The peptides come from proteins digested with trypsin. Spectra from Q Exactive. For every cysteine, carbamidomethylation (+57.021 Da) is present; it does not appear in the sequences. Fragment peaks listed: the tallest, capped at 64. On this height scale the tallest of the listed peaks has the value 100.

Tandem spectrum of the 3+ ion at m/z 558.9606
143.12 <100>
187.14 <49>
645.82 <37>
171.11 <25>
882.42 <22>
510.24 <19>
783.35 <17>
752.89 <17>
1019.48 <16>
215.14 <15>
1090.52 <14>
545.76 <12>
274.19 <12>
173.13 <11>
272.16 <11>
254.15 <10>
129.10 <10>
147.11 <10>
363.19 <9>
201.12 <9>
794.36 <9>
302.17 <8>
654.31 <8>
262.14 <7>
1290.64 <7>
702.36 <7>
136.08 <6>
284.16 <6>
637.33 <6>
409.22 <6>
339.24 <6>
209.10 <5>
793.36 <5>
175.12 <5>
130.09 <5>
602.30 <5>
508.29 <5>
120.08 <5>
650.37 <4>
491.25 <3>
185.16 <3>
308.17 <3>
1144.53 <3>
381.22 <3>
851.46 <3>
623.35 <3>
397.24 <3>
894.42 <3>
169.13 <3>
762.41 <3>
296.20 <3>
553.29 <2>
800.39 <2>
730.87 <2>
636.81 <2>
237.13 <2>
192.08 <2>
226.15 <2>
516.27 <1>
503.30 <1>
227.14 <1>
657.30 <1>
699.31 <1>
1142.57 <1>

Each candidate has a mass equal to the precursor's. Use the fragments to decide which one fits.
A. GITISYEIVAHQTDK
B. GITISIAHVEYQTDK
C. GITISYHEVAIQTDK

B: GITISIAHVEYQTDK. Matches (b and y ions) = 11 for A, 18 for B and 11 for C.

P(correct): 99%
Annotated peaks: y1-H2O = 129.10, y1-NH3 = 130.09, immonium Y = 136.08, a2 = 143.12, y1 = 147.11, b2 = 171.11, int(IS-CO) = 173.13, int(IT-CO) = 187.14, int(IS) = 201.12, int(AH) = 209.10, int(IT) = 215.14, int(HV) = 237.13, b3-H2O = 254.15, y2 = 262.14, b3 = 272.16, int(TIS-H2O) = 284.16, int(TIS) = 302.17, int(AHV) = 308.17, y3 = 363.19, int(SIAH) = 409.22, y4 = 491.25, y8++ = 510.24, y9++ = 545.76, prec-NH3+++ = 553.29, y10++ = 602.30, y11-H2O++ = 636.81, y11++ = 645.82, y5 = 654.31, y12++ = 702.36, y13++ = 752.89, y6 = 783.35, y7 = 882.42, y8 = 1019.48, y9 = 1090.52, y11 = 1290.64